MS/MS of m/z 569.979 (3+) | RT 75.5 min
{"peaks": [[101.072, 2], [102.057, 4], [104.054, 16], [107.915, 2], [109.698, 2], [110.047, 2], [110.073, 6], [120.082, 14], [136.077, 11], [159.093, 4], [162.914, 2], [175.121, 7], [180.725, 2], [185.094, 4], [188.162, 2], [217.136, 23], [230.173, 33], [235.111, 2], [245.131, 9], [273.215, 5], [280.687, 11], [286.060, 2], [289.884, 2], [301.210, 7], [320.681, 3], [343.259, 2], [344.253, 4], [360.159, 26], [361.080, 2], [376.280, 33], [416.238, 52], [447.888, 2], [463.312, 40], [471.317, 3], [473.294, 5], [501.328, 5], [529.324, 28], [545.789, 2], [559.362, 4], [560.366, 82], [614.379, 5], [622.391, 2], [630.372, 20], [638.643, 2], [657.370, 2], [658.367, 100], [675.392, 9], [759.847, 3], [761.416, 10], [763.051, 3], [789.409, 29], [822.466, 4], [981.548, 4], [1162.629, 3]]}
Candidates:
  [TMT6plex]-ADIEMPFDPSK[TMT6plex]: 99%
Share of listed intensity explained: 85% | Bond coverage: 10 of 10 | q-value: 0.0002 | Precursor neutral mass: 1706.915 Da
Peak labels:
- 102.06: imm. E
- 104.05: imm. M
- 120.08: imm. F
- 185.09: PS internal
- 217.14: PF-CO internal
- 230.17: cleaved tag
- 245.13: PF internal
- 273.22: a1+
- 280.69: y3++
- 301.21: b1+
- 360.16: PFD internal
- 376.28: y1+
- 416.24: b2+
- 463.31: y2+
- 501.33: a3+
- 529.32: b3+
- 560.37: y3+
- 630.37: a4+
- 658.37: b4+
- 675.39: y4+
- 761.42: a5+
- 789.41: b5+
- 822.47: y5+

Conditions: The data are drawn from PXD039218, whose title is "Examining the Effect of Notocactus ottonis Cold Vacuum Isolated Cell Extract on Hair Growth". The sample: organism: Mus musculus; material: skin; treatment: vehicle (propylene glycol, ethanol, water); time: 1 week; fraction: 4. Digestion: trypsin. Instrument: Q Exactive; fragmentation: HCD.